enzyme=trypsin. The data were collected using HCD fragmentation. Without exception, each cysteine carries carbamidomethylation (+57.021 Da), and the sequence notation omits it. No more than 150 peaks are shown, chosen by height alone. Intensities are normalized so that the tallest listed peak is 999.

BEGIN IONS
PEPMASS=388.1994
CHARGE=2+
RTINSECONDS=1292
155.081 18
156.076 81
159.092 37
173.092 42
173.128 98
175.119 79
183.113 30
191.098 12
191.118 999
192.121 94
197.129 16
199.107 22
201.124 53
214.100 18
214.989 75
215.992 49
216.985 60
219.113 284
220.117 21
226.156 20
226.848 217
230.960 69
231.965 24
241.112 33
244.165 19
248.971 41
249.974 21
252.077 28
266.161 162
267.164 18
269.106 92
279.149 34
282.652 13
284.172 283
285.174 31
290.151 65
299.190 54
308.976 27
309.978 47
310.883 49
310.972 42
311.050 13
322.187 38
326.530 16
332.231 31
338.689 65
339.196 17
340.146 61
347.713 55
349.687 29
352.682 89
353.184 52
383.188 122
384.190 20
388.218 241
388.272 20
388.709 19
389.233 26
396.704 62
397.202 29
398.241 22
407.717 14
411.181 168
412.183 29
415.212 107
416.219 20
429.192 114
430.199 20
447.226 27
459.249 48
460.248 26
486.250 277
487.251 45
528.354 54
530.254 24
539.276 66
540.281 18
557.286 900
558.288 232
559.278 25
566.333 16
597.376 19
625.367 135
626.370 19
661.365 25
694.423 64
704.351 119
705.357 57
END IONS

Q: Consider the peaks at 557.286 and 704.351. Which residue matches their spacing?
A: The difference is 147.065, which corresponds to phenylalanine (F), residue mass 147.068.

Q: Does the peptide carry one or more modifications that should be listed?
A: Nope.

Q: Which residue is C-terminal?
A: K (lysine).

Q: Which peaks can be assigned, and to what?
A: 284.172 -> y2 | 415.212 -> y3 | 486.250 -> y4 | 557.286 -> y5 | 279.149 -> y5^2 | 704.351 -> y6 | 352.682 -> y6^2 | 219.113 -> b2 | 290.151 -> b3 | 266.161 -> y2-18 | 397.202 -> y3-18 | 191.118 -> a2 | 241.112 -> internal MH-28 | 269.106 -> internal MH | 340.146 -> internal AMH | 411.181 -> internal AAMH | 192.121 -> a2 M+1 | 220.117 -> b2 M+1 | 267.164 -> y2-18 M+1 | 285.174 -> y2 M+1 | 353.184 -> y6^2 M+1 | 412.183 -> internal AAMH M+1 | 416.219 -> y3 M+1 | 487.251 -> y4 M+1 | 558.288 -> y5 M+1 | 705.357 -> y6 M+1

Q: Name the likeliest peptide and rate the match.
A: AFAAMHK (prob. 0.99)

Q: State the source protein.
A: Aspartate aminotransferase (aspC, P00509), residues 230 to 236.